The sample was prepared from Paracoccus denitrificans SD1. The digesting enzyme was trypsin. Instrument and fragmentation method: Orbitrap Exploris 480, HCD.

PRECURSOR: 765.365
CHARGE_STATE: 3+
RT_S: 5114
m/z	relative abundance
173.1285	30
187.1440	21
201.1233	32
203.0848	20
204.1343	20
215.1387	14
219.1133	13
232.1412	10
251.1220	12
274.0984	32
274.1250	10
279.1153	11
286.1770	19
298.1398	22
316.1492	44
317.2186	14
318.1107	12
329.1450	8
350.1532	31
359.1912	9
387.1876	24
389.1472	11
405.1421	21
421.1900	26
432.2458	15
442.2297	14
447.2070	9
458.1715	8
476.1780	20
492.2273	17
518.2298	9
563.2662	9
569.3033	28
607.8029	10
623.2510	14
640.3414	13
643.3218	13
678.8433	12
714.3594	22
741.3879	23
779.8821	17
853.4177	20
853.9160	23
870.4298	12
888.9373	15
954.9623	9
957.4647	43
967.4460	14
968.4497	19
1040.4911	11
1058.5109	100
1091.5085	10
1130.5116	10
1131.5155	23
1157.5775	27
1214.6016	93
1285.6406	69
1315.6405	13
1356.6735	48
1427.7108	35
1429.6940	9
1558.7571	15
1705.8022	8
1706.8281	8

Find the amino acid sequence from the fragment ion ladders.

The precursor appears at m/z 765.365 with charge 3+; its neutral mass is 2293.073 Da.

y series, C-terminal end first, starting from the mass of water plus a proton (19.018):
y2 204.1343: +185.1165 = perhaps G + K (order unknown)
y3 317.2186: +113.0843 = L/I
y4 432.2458: +115.0272 = D
y5 569.3033: +137.0575 = H
y6 640.3414: +71.0381 = A
y7 741.3879: +101.0465 = T
y8 870.4298: +129.0419 = E
y9 957.4647: +87.0349 = S
y10 1058.5109: +101.0462 = T
y11 1157.5775: +99.0666 = V
y12 1214.6016: +57.0241 = G
y13 1285.6406: +71.0390 = A
y14 1356.6735: +71.0329 = A
y15 1427.7108: +71.0373 = A
y16 1558.7571: +131.0463 = M
From the last y ion to the whole peptide (MH+): 735.32 = a gap that this step does not resolve

The b-ion series, read from the N-terminus, with a start of 1.007 (one proton):
b2 201.1233: +200.1160 = perhaps L/I + S, or T + V (order unknown)
b3 316.1492: +115.0259 = D
b4 387.1876: +71.0384 = A
b5 518.2298: +131.0422 = M

Between the cleavages of b 518.2298 and y 1558.7571, by the precursor mass: 218.10 = perhaps A + F (order unknown)

So far the sequence reads <200.1160>DAM<218.10>MAAAGVTSETAHDL<185.1165>, with masses in place of the unread parts. Read L as L or I.

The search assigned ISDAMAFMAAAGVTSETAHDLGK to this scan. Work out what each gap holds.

200.1160 Da is IS, whose residues add up to 200.116.
218.10 Da is AF, whose residues add up to 218.106.
185.1165 Da is GK, whose residues add up to 185.116.
Its calculated mass is 2293.072 Da, and the precursor gives 2293.073.

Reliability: 99%
Marked peaks: y2 (204.1343), y3 (317.2186), y4 (432.2458), y5 (569.3033), y6 (640.3414), y7 (741.3879), y8 (870.4298), y9 (957.4647), y10 (1058.5109), y11 (1157.5775), y12 (1214.6016), y12^2 (607.8029), y13 (1285.6406), y13^2 (643.3218), y14 (1356.6735), y14^2 (678.8433), y15 (1427.7108), y15^2 (714.3594), y16 (1558.7571), y16^2 (779.8821), y17^2 (853.4177), y18^2 (888.9373), b2 (201.1233), b3 (316.1492), b4 (387.1876), b5 (518.2298), y10-H2O (1040.4911), b3-H2O (298.1398), a2 (173.1285), a4 (359.1912), internal-AM (203.0848), internal-AF (219.1133), internal-FM-CO (251.1220), internal-FM (279.1153), internal-DAM (318.1107), internal-MAF (350.1532), internal-DAMA (389.1472), internal-SDAM (405.1421), internal-AMAF (421.1900), y17^2+i (853.9160)